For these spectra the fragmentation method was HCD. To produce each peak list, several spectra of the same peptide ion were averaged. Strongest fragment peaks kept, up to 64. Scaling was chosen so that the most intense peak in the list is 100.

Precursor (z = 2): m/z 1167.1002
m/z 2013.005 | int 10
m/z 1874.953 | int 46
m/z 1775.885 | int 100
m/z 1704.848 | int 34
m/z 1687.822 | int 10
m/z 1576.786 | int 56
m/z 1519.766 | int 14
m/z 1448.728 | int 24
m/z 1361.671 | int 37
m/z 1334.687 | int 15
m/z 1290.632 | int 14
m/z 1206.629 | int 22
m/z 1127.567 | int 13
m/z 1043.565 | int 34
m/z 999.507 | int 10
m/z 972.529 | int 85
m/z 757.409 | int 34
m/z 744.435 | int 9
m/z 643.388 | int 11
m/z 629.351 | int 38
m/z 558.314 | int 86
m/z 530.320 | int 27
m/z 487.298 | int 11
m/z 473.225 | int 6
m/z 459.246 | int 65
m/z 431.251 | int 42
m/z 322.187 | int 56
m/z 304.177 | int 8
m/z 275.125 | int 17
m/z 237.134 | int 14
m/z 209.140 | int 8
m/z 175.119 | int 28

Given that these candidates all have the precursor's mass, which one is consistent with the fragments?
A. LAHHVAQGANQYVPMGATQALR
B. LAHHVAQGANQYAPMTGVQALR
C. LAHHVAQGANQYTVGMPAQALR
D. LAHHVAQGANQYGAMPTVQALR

The answer is B. b and y ions that find a matching peak: 19 for A, 23 for B, 19 for C and 19 for D.

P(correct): 99%
Assignments: 1775.885 = y17; 558.314 = b5; 972.529 = y9; 459.246 = b4; 322.187 = b3; 1576.786 = y15; 1874.953 = y18; 431.251 = a4; 629.351 = b6; 1361.671 = b13; 1704.848 = y16; 1043.565 = y10; 757.409 = b7; 175.119 = y1; 530.320 = a5; 1448.728 = y13; 1206.629 = y11; 275.125 = internal HH; 1334.687 = y12; 1290.632 = b12; 1519.766 = y14; 237.134 = internal HV; 1127.567 = b11; 487.298 = y4; 643.388 = y6; 999.507 = b10; 1687.822 = y16-NH3; 744.435 = y7; 304.177 = b3-H2O; 209.140 = internal HV-CO